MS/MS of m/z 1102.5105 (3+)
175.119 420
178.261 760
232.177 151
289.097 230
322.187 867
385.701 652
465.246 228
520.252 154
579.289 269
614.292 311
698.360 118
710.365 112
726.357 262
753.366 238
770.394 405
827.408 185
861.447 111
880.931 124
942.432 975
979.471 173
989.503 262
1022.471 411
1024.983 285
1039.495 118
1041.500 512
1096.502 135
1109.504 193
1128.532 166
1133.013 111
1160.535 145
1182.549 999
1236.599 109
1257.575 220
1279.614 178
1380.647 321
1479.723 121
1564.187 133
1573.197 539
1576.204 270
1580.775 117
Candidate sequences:
  [TMTpro]-C[Carbamidomethyl]NFTDVSEC[Carbamidomethyl]QYTVTGLSPGDRYEFR, almost certain, 98%
Mods: a TMTpro tag on the N-terminus, carbamidomethylation on C1 and carbamidomethylation on C9 | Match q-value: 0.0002 | Protein match: Titin (Ttn, A2ASS6) | Residues: 29692-29716 | Measured neutral mass: 3304.510 Da | Order not shown by the fragments: C9-Q10, Y11-S17, P18-D20, Y22-E23
Marked peaks:
y20(2+) 1182.549
b5 942.432
y2 322.187
y5(2+) 385.701
b6 1041.500
y1 175.119
y8-17 1022.471
y5 770.394
y12-17 1380.647
y4 614.292
y17(2+) 1024.983
b2 579.289
b3 726.357
y5-17 753.366
int. C[Carbamidomethyl]Q 289.097
b1 465.246
b8 1257.575
y9-17 1109.504
b4 827.408
y11-17 1279.614
b7 1128.532
y8(2+) 520.252
precursor-18(3+) 1096.502
y15(2+) 880.931
y13-17 1479.723
y8 1039.495
a3 698.360
y14-17 1580.775
y19(2+) 1133.013

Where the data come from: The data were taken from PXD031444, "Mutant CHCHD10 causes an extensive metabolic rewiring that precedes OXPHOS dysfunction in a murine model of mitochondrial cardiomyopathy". Material from Mus musculus was analysed. Sample conditions: material: heart. Enzyme used for proteolysis: trypsin. MS instrument: Orbitrap Fusion Lumos | fragmentation: HCD.